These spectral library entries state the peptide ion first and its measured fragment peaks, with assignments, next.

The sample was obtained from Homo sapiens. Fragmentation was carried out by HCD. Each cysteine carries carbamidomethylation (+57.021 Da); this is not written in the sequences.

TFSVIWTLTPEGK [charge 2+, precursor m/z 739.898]
pk 110.0719 0.13, pk 120.0810 0.39 <imm. F>,
pk 129.1023 0.26 <y1-H2O>, pk 136.0757 0.23,
pk 147.1128 0.14 <y1>, pk 155.0817 0.06,
pk 159.0915 0.20 <imm. W>, pk 159.1127 0.06,
pk 171.1126 0.06 <internal-TP-CO>, pk 173.0925 0.06,
pk 175.1191 0.25, pk 183.1494 0.16,
pk 187.1073 0.22 <y2-NH3>, pk 187.1445 0.13,
pk 197.1282 0.06, pk 199.1077 0.15 <internal-TP>,
pk 201.1235 0.07, pk 204.1345 0.17 <y2>,
pk 211.1445 0.15, pk 212.1028 0.06,
pk 221.1283 0.97 <a2>, pk 227.1023 0.15 <internal-PE>,
pk 249.1229 0.49 <b2>, pk 254.1495 0.26,
pk 272.1599 0.15, pk 318.1443 0.59 <b3-H2O>,
pk 336.1562 0.27 <b3>, pk 342.1280 0.27,
pk 412.2195 0.10 <y4-H2O>, pk 413.2081 0.11 <y4-NH3>,
pk 417.2116 0.40 <b4-H2O>, pk 430.2298 1.00 <y4>,
pk 435.2216 0.13 <b4>, pk 531.2784 0.31 <y5>,
pk 577.3177 0.14, pk 644.3609 0.15 <y6>,
pk 650.8348 0.06, pk 690.4095 0.06,
pk 699.8744 0.10, pk 704.3467 0.12,
pk 745.4112 0.29 <y7>, pk 775.3868 0.17,
pk 797.4108 0.17, pk 846.4199 0.14,
pk 870.4415 0.14, pk 870.7866 0.06,
pk 870.9446 0.19, pk 926.9920 0.11,
pk 927.4977 0.21, pk 931.4897 0.68 <y8>,
pk 977.0281 0.20, pk 1041.5507 0.06,
pk 1044.5693 0.39 <y9>, pk 1056.5575 0.26,
pk 1058.5466 0.11, pk 1084.5577 0.15,
pk 1085.0615 0.34, pk 1135.1051 0.06,
pk 1143.6219 0.11, pk 1192.1139 0.07,
pk 1192.6069 0.14, pk 1230.6742 0.27 <y11>,
pk 1231.6602 0.12, pk 1257.1171 0.15
Match probability: 0.99

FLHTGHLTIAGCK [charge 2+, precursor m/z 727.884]
pk 110.0718 0.84 <imm. H>, pk 120.0810 0.21 <imm. F>,
pk 129.0664 0.05 <internal-AG>, pk 129.1025 0.34 <y1-H2O>,
pk 130.0867 0.12 <y1-NH3>, pk 133.0433 0.11 <imm. C(cam)>,
pk 138.0662 0.04, pk 147.1130 0.34 <y1>,
pk 175.1197 0.04, pk 195.0873 0.05 <internal-GH>,
pk 199.0722 0.13, pk 233.1653 0.20 <a2>,
pk 239.1143 0.21 <internal-HT>, pk 246.1814 0.04,
pk 251.1499 0.10 <internal-LH>, pk 272.0879 0.05,
pk 307.1431 0.28 <y2>, pk 310.1751 0.10,
pk 364.1654 0.32 <y3>, pk 380.2060 0.13 <b3-H2O>,
pk 389.1619 0.32, pk 398.2190 0.50 <b3>,
pk 419.1576 0.12, pk 435.2018 0.32 <y4>,
pk 454.2448 0.05 <b8++>, pk 499.2680 0.12 <b4>,
pk 515.2596 0.17, pk 529.2817 0.04 <y10++>,
pk 536.7814 0.17, pk 546.2841 0.05,
pk 548.2866 0.11 <y5>, pk 579.7930 0.05,
pk 583.7652 0.05, pk 588.8026 0.58 <y11-H2O++>,
pk 597.8062 1.00 <y11++>, pk 616.3008 0.05,
pk 631.3137 0.04, pk 645.3490 0.10 <y12-H2O++>,
pk 649.3344 0.21 <y6>, pk 654.3478 0.13 <y12++>,
pk 693.3456 0.05 <b6>, pk 703.3362 0.15,
pk 710.8681 0.04, pk 718.8776 0.26 <precursor-H2O++>,
pk 719.8702 0.04, pk 725.3824 0.04,
pk 762.4176 0.17 <y7>, pk 778.4345 0.05 <a7>,
pk 806.4290 0.10 <b7>, pk 866.3958 0.04,
pk 874.4904 0.04, pk 889.4704 0.04 <b8-H2O>,
pk 899.4716 0.13 <y8>, pk 907.4694 0.06 <b8>,
pk 956.4964 0.47 <y9>, pk 980.4255 0.04,
pk 1002.5500 0.05 <b9-H2O>, pk 1020.5546 0.04 <b9>,
pk 1039.5465 0.04 <y10-H2O>, pk 1057.5482 0.58 <y10>,
pk 1066.5118 0.10, pk 1091.5903 0.05 <b10>,
pk 1148.6128 0.04 <b11>, pk 1194.5963 0.17 <y11>
Match probability: 0.99

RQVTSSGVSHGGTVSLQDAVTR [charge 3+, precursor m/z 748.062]
pk 110.0730 0.35 <imm. H>, pk 115.1777 0.05,
pk 156.3434 0.05, pk 171.4345 0.05,
pk 175.1201 0.06 <y1>, pk 234.4622 0.06,
pk 321.9824 0.07, pk 379.7803 0.07,
pk 406.5684 0.07, pk 446.2754 0.39 <y4>,
pk 451.7429 0.07 <b9++>, pk 511.2663 0.12 <b10-H2O++>,
pk 511.7761 0.08, pk 520.2750 0.43 <b10++>,
pk 548.7842 0.51 <b11++>, pk 561.3079 0.09 <y5>,
pk 577.2964 0.31 <b12++>, pk 591.0676 0.08,
pk 618.8134 0.45 <b13-H2O++>, pk 627.8172 0.34 <b13++>,
pk 659.3342 0.08, pk 668.3428 0.30 <b14-H2O++>,
pk 670.8602 0.33 <y13++>, pk 671.3499 0.11 <y6-H2O>,
pk 677.3478 0.30 <b14++>, pk 689.3674 0.10 <y6>,
pk 711.8634 0.10 <b15-H2O++>, pk 712.3622 0.11 <b15-NH3++>,
pk 714.3714 0.25 <y14++>, pk 716.3818 0.10 <b7>,
pk 720.8712 0.12 <b15++>, pk 736.3862 0.10,
pk 742.0551 0.65 <precursor-H2O+++>, pk 742.3886 1.00 <precursor-NH3+++>,
pk 787.4471 0.13 <a8>, pk 815.4517 0.35 <b8>,
pk 841.9572 0.09, pk 884.4667 0.15 <b9-H2O>,
pk 889.4772 0.65 <y8>, pk 898.9568 0.13 <b18++>,
pk 899.4619 0.41, pk 902.4784 0.60 <b9>,
pk 903.4689 0.16, pk 988.5507 0.28 <y9>,
pk 1089.5948 0.09 <y10>, pk 1111.5249 0.34,
pk 1146.6249 0.34 <y11>, pk 1185.6296 0.09 <y12-H2O>,
pk 1203.6445 0.99 <y12>, pk 2154.2764 0.13
Match probability: 0.99

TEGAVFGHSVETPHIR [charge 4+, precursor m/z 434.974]
pk 110.0718 0.45 <imm. H>, pk 112.0762 0.06,
pk 120.0812 0.21 <imm. F>, pk 129.0661 0.08 <internal-GA>,
pk 140.0709 0.60, pk 141.0649 0.06,
pk 143.1183 0.13 <internal-AV-CO>, pk 159.0766 0.08,
pk 159.1132 0.15 <internal-SV-CO>, pk 167.0933 0.10 <internal-GH-CO>,
pk 168.0659 0.37, pk 170.0451 0.10,
pk 171.1131 0.05 <internal-AV>, pk 175.1193 0.23 <y1>,
pk 178.0616 0.08, pk 183.1132 0.15,
pk 185.0925 0.27, pk 187.1079 0.07 <internal-SV>,
pk 195.0883 0.30 <internal-GH>, pk 203.1030 1.00 <a2>,
pk 213.0871 0.07 <b2-H2O>, pk 213.1352 0.15 <y3++>,
pk 219.1497 0.12, pk 225.0988 0.12 <internal-HS>,
pk 228.1347 0.13 <internal-GAV>, pk 231.0978 0.36 <b2>,
pk 235.1196 0.13 <internal-PH>, pk 261.6615 0.33 <y4++>,
pk 264.1098 0.10 <internal-GHS-H2O>, pk 282.1200 0.08 <internal-GHS>,
pk 288.1188 0.06 <b3>, pk 288.2033 0.21 <y2>,
pk 311.1717 0.13, pk 324.1445 0.09,
pk 339.1664 0.05, pk 342.1567 0.17 <internal-FGH>,
pk 353.1910 0.07, pk 359.1937 0.08 <y9+++>,
pk 378.2006 0.05 <y10+++>, pk 421.2191 0.05,
pk 425.2628 0.29 <y3>, pk 427.2228 0.09 <y11+++>,
pk 429.1886 0.08 <internal-FGHS>, pk 500.2631 0.05,
pk 505.2884 0.06 <y4-NH3>, pk 510.2433 0.11,
pk 522.3159 0.87 <y4>, pk 528.2574 0.09,
pk 529.2812 0.25 <y9-H2O++>, pk 538.2866 0.19 <y9++>,
pk 549.2798 0.18, pk 557.7938 0.07 <y10-H2O++>,
pk 566.7984 0.07 <y10++>, pk 579.3386 0.08,
pk 623.3647 0.34 <y5>, pk 631.3258 0.12 <y11-H2O++>,
pk 640.3339 0.14 <y11++>, pk 657.3030 0.07,
pk 689.8651 0.06 <y12++>, pk 734.3954 0.08 <y6-H2O>,
pk 752.4070 0.40 <y6>, pk 851.4746 0.30 <y7>,
pk 920.4964 0.10 <y8-H2O>, pk 938.5068 0.52 <y8>
Match probability: 0.99